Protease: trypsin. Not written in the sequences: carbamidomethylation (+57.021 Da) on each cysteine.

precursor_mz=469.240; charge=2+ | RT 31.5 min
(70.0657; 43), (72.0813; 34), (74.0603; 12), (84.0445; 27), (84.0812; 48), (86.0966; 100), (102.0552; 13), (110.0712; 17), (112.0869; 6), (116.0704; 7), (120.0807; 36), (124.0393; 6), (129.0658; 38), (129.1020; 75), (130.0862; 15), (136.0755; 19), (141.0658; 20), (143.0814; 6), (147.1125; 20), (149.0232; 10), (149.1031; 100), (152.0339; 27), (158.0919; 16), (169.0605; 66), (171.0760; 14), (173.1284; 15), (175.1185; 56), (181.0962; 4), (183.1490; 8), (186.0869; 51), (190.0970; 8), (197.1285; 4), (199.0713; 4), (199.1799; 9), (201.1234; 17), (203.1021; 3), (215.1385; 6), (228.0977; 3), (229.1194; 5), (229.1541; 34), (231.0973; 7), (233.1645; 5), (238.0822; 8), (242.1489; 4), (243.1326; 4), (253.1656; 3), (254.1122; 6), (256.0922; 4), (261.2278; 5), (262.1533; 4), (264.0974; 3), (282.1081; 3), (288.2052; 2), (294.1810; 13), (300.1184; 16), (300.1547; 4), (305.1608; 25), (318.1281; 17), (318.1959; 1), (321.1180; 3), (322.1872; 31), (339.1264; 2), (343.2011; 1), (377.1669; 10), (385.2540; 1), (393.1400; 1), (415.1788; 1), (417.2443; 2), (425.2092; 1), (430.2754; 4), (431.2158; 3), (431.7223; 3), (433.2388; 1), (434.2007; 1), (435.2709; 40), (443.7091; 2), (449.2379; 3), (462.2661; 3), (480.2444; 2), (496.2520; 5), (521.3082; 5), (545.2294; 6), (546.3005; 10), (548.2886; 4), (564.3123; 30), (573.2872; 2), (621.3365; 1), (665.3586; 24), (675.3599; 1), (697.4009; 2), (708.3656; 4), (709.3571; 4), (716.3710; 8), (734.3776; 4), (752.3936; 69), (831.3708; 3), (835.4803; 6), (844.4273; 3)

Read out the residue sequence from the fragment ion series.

Precursor record: m/z 469.240 | charge 2+ | neutral mass 936.465 Da.

y ladder, starting at 19.018 for water plus a proton, read from the C-terminus:
y1 175.1185: +156.1007 = R
y2 322.1872: +147.0687 = F
y3 435.2709: +113.0837 = L/I
y4 564.3123: +129.0414 = E
y5 665.3586: +101.0463 = T
y6 752.3936: +87.0350 = S
How far from the last y ion to MH+? 185.08 = a gap consistent with A + N, or G + Q

Reading, N- to C-terminus: [185.08 Da]STELFR (unresolved stretches are given as masses). Any L could be I.

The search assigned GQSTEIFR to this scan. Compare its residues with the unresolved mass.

Gap 185.08 -> GQ (185.080)
Total: 936.466 Da calculated, 936.465 Da from the precursor.

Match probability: 99%
Peak assignments: {"74.0603": "imm. T", "84.0445": "imm. E-18", "86.0966": "imm. L/I", "102.0552": "imm. E", "112.0869": "imm. R-17", "120.0807": "imm. F", "158.0919": "a2", "169.0605": "b2-17", "175.1185": "y1", "186.0869": "b2", "256.0922": "b3-17", "300.1184": "int(STE-18)", "305.1608": "y2-17", "318.1281": "int(STE)", "322.1872": "y2", "431.2158": "int(STEI)", "431.7223": "y7-18^2+", "435.2709": "y3", "546.3005": "y4-18", "564.3123": "y4", "665.3586": "y5", "734.3776": "y6-18", "752.3936": "y6"}